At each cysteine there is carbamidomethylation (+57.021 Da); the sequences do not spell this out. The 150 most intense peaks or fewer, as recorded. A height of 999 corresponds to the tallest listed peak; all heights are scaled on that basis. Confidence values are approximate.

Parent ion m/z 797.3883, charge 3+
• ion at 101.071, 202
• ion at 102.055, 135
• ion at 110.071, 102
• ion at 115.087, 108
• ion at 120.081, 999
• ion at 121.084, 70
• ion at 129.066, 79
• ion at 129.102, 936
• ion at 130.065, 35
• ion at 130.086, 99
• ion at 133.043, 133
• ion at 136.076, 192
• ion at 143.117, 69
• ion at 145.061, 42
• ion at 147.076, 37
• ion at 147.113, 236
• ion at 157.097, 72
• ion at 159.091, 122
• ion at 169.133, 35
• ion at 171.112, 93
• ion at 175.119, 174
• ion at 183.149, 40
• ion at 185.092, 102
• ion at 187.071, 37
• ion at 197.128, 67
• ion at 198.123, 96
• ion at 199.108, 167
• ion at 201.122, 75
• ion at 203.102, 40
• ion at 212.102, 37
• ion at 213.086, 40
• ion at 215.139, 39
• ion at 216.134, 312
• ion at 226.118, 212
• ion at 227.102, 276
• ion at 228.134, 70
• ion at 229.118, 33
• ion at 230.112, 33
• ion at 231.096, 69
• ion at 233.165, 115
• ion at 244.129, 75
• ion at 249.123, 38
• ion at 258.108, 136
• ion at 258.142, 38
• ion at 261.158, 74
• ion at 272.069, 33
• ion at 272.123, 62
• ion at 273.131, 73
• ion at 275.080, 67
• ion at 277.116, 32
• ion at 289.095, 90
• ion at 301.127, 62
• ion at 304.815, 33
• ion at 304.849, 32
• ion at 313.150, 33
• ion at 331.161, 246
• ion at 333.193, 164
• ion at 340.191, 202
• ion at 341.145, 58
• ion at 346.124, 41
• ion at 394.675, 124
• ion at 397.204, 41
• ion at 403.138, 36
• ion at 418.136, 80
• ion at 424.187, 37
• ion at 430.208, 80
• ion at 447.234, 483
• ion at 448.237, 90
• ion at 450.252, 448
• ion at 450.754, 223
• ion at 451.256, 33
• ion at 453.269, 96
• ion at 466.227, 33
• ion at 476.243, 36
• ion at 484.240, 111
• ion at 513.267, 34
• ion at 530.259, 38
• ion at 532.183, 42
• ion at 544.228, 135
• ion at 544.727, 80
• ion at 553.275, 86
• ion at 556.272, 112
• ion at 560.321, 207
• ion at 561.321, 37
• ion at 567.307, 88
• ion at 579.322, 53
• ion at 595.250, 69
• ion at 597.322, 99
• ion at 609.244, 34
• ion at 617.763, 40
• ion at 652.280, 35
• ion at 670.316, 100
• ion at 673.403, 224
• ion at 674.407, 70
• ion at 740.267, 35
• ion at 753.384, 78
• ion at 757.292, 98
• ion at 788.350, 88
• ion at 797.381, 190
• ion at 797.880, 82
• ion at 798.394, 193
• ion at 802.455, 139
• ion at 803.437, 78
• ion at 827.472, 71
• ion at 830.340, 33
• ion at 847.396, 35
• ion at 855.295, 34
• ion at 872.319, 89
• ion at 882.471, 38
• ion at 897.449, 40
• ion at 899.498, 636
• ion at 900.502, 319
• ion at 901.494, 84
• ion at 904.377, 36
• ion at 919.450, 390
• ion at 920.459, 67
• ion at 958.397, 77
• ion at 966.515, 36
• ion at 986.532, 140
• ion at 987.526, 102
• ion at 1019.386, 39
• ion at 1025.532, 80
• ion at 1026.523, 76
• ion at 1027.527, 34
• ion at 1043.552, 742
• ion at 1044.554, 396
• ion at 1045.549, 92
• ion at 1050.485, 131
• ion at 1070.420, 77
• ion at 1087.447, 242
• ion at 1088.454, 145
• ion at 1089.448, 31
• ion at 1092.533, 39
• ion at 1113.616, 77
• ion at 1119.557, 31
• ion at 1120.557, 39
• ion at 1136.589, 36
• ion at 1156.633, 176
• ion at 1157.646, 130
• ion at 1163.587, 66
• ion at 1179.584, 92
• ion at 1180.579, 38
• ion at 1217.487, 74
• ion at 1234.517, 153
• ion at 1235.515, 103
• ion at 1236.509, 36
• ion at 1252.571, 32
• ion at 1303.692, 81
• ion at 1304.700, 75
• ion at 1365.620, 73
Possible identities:
1. SKDPQNCQEFLGSPELINWK, 0.99
Chemical formula: C105H160N28O34S
Calculated monoisotopic mass: 2389.1372 Da
Source protein: Glycine N-acyltransferase (GLYAT, Q6IB77)
Residues: 80-99
Protein's organism: Homo sapiens
Measured neutral mass: 2389.143 Da
Order taken from the database: S1-K2, P4-Q5, P14-E15
Peak identities: {"101.071": "immonium Q", "102.055": "immonium E", "120.081": "immonium F", "121.084": "immonium F iso1", "129.102": "y1-H2O", "130.086": "y1-NH3", "133.043": "immonium C(cam)", "143.117": "internal LG-CO", "145.061": "internal GS", "147.113": "y1", "157.097": "internal SP-CO", "159.091": "immonium W", "171.112": "internal LG", "185.092": "internal SP", "198.123": "b2-H2O", "199.108": "b2-NH3", "213.086": "internal DP", "216.134": "b2", "226.118": "internal PQ", "227.102": "internal PE", "228.134": "internal IN", "230.112": "internal QE-CO", "233.165": "internal FL-CO", "244.129": "internal KD", "249.123": "internal EF-CO", "258.108": "internal QE", "261.158": "internal FL", "275.080": "internal NC", "277.116": "internal EF", "289.095": "internal CQ", "313.150": "b3-H2O", "331.161": "b3", "333.193": "y2", "341.145": "internal DPQ", "403.138": "internal QNC", "418.136": "internal CQE", "430.208": "y3-NH3", "447.234": "y3", "448.237": "y3 iso1", "450.252": "y7²⁺", "450.754": "y7²⁺ iso1", "451.256": "y7²⁺ iso2", "453.269": "internal PELI", "532.183": "internal NCQE", "544.228": "b9²⁺", "544.727": "b9²⁺ iso1", "556.272": "b5", "560.321": "y4", "561.321": "y4 iso1", "609.244": "b10-NH3²⁺", "617.763": "b10²⁺", "670.316": "b6", "673.403": "y5", "674.407": "y5 iso1", "757.292": "internal PQNCQE", "797.381": "prec³⁺", "830.340": "b7", "882.471": "y7-NH3", "899.498": "y7", "900.502": "y7 iso1", "958.397": "b8", "986.532": "y8", "1025.532": "y9-H2O", "1043.552": "y9", "1044.554": "y9 iso1", "1045.549": "y9 iso2", "1070.420": "b9-NH3", "1087.447": "b9", "1088.454": "b9 iso1", "1089.448": "b9 iso2", "1156.633": "y10", "1157.646": "y10 iso1", "1217.487": "b10-NH3", "1234.517": "b10", "1235.515": "b10 iso1", "1236.509": "b10 iso2", "1303.692": "y11", "1304.700": "y11 iso1"}

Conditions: Sample source (organism): Homo sapiens. Conditions of this sample: material: liver tissue; method: LC-MS/MS, Q Exactive HF. The technique used to fragment the peptides was HCD.